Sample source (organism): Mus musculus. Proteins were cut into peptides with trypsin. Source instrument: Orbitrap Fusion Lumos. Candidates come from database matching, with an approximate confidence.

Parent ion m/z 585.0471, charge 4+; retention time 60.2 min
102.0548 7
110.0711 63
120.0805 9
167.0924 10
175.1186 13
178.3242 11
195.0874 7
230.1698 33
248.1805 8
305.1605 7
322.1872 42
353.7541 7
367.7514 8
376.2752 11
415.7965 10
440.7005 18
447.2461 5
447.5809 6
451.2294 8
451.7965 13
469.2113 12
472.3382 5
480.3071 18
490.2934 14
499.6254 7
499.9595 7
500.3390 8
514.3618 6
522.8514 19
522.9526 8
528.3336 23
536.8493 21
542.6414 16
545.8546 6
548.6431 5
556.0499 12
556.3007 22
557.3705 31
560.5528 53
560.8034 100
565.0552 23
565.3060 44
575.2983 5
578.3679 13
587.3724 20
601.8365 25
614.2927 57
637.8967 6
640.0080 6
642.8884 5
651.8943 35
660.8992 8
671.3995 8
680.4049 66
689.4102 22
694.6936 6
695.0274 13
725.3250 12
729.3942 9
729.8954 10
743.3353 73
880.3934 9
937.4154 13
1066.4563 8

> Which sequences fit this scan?
(tmt)-FK(tmt)VS(ph)GLTEGHEYEFR [very high]

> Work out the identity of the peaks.
102.05 → imm E
110.07 → imm H
120.08 → imm F
167.09 → internal GH-CO
175.12 → y1
195.09 → internal GH
230.17 → cleaved tag
305.16 → y2-NH3
322.19 → y2
367.75 → b2++
440.70 → y6++
451.23 → y3
451.80 → b4-H3PO4++
469.21 → y7++
480.31 → b5-H3PO4++
536.85 → b6-H3PO4++
560.55 → precursor-H3PO4++++
560.80 → precursor-H3PO4++++ isotope
575.30 → b11+++
587.37 → b7-H3PO4++
614.29 → y4
651.89 → b8-H3PO4++
680.40 → b9-H3PO4++
725.33 → y5-H2O
729.39 → b9++
729.90 → b9++ isotope
743.34 → y5
880.39 → y6
937.42 → y7
1066.46 → y8

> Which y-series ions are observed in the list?
y1, y2, y3, y4, y5, y6, y7 and y8.

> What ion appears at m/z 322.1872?
At m/z 322.1872: y2, corresponding to the last 2 residues (FR), charge 1+.

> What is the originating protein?
Titin (Ttn, A2ASS6), residues 23503 to 23517.

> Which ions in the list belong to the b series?
b2, b9 and b11.